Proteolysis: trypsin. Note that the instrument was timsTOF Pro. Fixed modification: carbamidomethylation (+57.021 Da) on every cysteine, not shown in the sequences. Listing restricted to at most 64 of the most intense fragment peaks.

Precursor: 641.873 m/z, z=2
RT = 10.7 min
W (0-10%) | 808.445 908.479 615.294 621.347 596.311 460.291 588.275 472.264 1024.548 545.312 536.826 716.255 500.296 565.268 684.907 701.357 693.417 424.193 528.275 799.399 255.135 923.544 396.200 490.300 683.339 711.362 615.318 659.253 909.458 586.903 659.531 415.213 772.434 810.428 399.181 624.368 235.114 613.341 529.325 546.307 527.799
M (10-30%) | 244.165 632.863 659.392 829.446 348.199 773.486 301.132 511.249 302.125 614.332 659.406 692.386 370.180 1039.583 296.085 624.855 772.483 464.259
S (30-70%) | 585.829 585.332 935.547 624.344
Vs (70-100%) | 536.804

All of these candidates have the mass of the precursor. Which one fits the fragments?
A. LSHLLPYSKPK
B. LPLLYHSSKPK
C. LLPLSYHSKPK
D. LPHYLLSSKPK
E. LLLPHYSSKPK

D.

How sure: 99%
Interpreted peaks:
244.165 y2
348.199 b3
527.799 y9-H2O^2
536.804 y9^2
585.332 y10^2
585.829 y10^2 isotope
624.344 b5
632.863 parent-H2O^2
659.406 y6
772.483 y7
935.547 y8
1039.583 b9